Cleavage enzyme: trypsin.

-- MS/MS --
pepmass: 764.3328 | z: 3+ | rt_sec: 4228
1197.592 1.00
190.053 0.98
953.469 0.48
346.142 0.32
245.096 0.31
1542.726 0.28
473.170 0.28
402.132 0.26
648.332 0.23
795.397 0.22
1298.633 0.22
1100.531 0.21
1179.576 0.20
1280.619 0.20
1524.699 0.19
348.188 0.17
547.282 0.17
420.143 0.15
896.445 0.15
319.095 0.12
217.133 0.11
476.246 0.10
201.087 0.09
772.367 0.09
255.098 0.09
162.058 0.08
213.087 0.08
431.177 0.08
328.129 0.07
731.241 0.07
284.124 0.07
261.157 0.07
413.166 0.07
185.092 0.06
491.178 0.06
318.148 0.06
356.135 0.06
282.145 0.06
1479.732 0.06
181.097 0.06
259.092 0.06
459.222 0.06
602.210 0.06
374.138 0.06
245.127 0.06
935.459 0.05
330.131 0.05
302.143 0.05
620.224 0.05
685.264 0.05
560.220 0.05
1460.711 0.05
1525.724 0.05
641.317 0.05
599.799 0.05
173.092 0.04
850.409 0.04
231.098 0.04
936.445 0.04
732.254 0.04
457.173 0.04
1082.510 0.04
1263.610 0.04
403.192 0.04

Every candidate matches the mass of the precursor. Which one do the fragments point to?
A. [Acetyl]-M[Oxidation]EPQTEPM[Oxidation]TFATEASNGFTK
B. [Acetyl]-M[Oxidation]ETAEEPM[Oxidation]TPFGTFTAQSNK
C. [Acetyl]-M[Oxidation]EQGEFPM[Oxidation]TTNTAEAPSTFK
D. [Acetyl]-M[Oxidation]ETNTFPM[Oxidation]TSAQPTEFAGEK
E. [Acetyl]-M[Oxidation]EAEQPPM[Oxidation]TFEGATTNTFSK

Select B ([Acetyl]-M[Oxidation]ETAEEPM[Oxidation]TPFGTFTAQSNK).

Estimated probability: 99%
Ion assignments: 162.058 a1; 173.092 internal-TA; 190.053 b1; 201.087 internal-AE; 213.087 internal-ET-H2O; 217.133 internal-PF-CO; 231.098 internal-ET; 245.096 internal-PM[Oxidation]; 245.127 internal-PF; 255.098 b2-CH4SO; 259.092 internal-EE; 261.157 y2; 319.095 b2; 330.131 internal-AEE; 346.142 internal-PM[Oxidation]T; 348.188 y3; 374.138 internal-EPM[Oxidation]; 402.132 b3-H2O; 420.143 b3; 431.177 internal-ETAE; 459.222 y4-NH3; 473.170 b4-H2O; 476.246 y4; 491.178 b4; 547.282 y5; 602.210 b5-H2O; 620.224 b5; 641.317 y12-NH3²⁺; 648.332 y6; 685.264 b6-CH4SO; 795.397 y7; 896.445 y8; 935.459 y9-H2O; 953.469 y9; 1082.510 y10-H2O; 1100.531 y10; 1179.576 y11-H2O; 1197.592 y11; 1280.619 y12-H2O; 1298.633 y12; 1524.699 y14-H2O; 1542.726 y14